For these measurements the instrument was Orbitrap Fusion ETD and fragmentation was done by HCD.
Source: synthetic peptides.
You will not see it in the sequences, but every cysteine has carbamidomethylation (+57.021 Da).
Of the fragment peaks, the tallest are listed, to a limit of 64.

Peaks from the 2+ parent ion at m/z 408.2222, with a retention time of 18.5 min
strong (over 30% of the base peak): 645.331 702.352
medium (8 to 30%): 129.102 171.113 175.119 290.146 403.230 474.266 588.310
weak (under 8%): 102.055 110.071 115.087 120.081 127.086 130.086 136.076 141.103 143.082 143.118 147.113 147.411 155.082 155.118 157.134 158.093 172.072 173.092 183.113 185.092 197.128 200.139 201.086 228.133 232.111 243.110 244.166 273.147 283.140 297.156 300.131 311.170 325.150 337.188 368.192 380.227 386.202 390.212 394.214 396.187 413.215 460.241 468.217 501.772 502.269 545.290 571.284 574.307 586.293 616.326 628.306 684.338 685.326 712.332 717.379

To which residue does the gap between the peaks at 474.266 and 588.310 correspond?
Gap: 114.044 | Match: asparagine (N) | Residue mass: 114.043

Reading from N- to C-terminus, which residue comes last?
Arginine [R].

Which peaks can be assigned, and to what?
{"a2": 143.118, "y1-NH3": 158.093, "b2": 171.113, "int(GN)": 172.072, "y1": 175.119, "a3": 200.139, "b3": 228.133, "int(GNA)": 243.110, "y2": 290.146, "int(GGNA)": 300.131, "b4-NH3": 325.150, "y3-NH3": 386.202, "b5-NH3": 396.187, "y3": 403.230, "b5": 413.215, "y4": 474.266, "y5-NH3": 571.284, "y5": 588.310, "y6-NH3": 628.306, "y6": 645.331, "y7-H2O": 684.338, "y7-NH3": 685.326, "y7": 702.352}

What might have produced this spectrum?
LGGNALDR - high, 99%

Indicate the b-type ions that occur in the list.
b2, b3 and b5.